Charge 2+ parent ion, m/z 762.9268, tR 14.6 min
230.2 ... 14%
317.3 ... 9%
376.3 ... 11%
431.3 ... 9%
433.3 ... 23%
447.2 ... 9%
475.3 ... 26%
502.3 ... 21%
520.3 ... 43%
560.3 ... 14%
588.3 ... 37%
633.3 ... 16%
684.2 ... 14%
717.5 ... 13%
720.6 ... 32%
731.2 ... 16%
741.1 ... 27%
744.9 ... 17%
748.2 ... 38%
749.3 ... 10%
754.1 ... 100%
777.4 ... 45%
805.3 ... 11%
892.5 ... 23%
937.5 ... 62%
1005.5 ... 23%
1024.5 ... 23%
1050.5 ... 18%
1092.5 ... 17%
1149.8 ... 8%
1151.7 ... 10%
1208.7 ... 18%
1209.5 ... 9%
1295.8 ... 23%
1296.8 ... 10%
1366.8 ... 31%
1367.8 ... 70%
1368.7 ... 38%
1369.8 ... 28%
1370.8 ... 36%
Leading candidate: [TMT6plex]-SGTLC[Carbamidomethyl]GSLSGK[TMT6plex] (confidence 99%)
PTMs: a TMT 6/10/11-plex tag on the N-terminus, carbamidomethylation on C5 and a TMT 6/10/11-plex tag on K11; Intensity explained: 58%; Bond coverage: 10 of 10; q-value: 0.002; Source protein: MAGUK p55 subfamily member 2 (MPP2, Q14168); Position in protein: 330-340; Taxon: Homo sapiens; Observed mass: 1523.839 Da; Peptide ends: one end was not made by the enzyme; Order not fixed by the main ion series: none
Annotated peaks:
- b1, 317.3
- y1, 376.3
- y2, 433.3
- a3, 447.2
- b3, 475.3
- y3-H2O, 502.3
- y3, 520.3
- a4, 560.3
- b4, 588.3
- y4, 633.3
- y5, 720.6
- prec-H2O²⁺, 754.1
- y6, 777.4
- b6, 805.3
- b7, 892.5
- y7, 937.5
- b8, 1005.5
- y8, 1050.5
- b9, 1092.5
- b10, 1149.8
- y9, 1151.7
- y10, 1208.7
- y10 13C, 1209.5

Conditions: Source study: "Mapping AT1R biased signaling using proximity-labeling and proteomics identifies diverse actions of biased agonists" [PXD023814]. This one is from Homo sapiens. Recorded for this sample: material: cells (streptavidin-enriched proximity-labeled proteins); genotype: doxycycline-inducible AT1R-APEX overexpression; extract: biotin-streptavidin enrichment; method: TMT multiplexed labeling, Orbitrap. Digestion was done with trypsin. Fragmentation by CID. Fragment masses are of low resolution, good to about 0.5 m/z.